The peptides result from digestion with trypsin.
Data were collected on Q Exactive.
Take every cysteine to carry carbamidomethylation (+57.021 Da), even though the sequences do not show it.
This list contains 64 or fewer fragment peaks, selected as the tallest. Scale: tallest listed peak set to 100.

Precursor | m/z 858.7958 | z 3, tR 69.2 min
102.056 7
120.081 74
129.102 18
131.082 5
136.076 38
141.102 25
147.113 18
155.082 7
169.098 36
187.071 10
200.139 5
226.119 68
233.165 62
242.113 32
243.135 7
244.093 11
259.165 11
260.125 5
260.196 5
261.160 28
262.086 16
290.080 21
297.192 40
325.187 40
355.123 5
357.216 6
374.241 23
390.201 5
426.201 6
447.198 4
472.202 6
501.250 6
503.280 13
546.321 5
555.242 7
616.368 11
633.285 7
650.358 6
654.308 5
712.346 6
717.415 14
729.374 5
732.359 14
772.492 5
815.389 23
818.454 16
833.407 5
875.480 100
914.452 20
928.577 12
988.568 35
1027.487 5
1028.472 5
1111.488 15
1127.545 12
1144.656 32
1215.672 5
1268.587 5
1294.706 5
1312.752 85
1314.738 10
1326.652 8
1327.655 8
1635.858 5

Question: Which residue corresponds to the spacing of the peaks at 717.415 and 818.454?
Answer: gap=101.039; residue=threonine (T); residue mass=101.048

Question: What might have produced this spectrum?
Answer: FLEGGEVTVSATAPAGVIGTTLENLK (99%)

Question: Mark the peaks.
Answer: 102.056 = Imm-E, 120.081 = Imm-F, 129.102 = y1-H2O, 141.102 = int(AP-CO), 147.113 = y1, 169.098 = int(AP), 187.071 = int(EG), 226.119 = int(PAG), 233.165 = a2, 242.113 = int(SAT-H2O), 243.135 = y4-H2O++, 244.093 = int(EN), 260.125 = int(SAT), 260.196 = y2, 261.160 = b2, 325.187 = int(PAGV), 357.216 = y3-NH3, 374.241 = y3, 390.201 = b3, 503.280 = y4, 616.368 = y5, 633.285 = b6, 717.415 = y6, 732.359 = b7, 815.389 = b8-H2O, 818.454 = y7, 833.407 = b8, 875.480 = y8, 914.452 = b9-H2O, 988.568 = y9, 1144.656 = y11, 1215.672 = y12, 1312.752 = y13

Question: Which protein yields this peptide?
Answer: Rubrerythrin (TPE_1538, S6A051, Treponema pedis), residues 63 to 88.